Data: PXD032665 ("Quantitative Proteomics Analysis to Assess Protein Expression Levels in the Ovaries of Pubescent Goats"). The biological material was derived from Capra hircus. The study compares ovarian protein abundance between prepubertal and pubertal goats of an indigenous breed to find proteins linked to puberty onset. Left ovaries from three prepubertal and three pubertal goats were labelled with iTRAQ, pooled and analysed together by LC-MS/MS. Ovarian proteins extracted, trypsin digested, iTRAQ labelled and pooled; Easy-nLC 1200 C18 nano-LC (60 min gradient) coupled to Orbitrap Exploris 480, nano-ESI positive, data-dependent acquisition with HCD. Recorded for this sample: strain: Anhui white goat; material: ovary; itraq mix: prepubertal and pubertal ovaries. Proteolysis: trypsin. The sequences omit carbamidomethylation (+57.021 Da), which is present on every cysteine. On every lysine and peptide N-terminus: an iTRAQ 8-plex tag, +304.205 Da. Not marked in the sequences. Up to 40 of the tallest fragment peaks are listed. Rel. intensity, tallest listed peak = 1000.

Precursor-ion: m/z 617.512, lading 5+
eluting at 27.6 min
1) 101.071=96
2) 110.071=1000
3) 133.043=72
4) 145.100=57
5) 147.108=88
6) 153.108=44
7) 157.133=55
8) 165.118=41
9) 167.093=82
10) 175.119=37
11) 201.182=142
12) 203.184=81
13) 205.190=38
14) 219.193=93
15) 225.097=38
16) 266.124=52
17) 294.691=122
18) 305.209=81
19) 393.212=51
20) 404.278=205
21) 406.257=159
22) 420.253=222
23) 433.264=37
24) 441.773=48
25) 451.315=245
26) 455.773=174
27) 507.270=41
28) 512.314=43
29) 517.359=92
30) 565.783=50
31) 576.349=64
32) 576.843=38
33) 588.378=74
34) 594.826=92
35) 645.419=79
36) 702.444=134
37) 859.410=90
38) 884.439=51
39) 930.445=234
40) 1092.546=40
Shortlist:
  VLQGHAIQETDDTSHQEAACHK - 0.90
Modified residues: only the fixed ones | Explained intensity: 63% | Backbone bonds with an ion: 10 of 21 | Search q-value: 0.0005 | Neutral mass: 3082.524 Da | Specificity: one end was not made by the enzyme
Explained peaks:
imm Q	101.071
imm H	110.071
imm C(cam)	133.043
int(SH)	225.097
int(HQ)	266.124
y2²⁺	294.691
cleaved tag	305.209
b1	404.278
b5²⁺	420.253
y1	451.315
b6²⁺	455.773
b7²⁺	512.314
b2	517.359
y7-NH3²⁺	565.783
b8²⁺	576.349
y2	588.378
b3	645.419
b4	702.444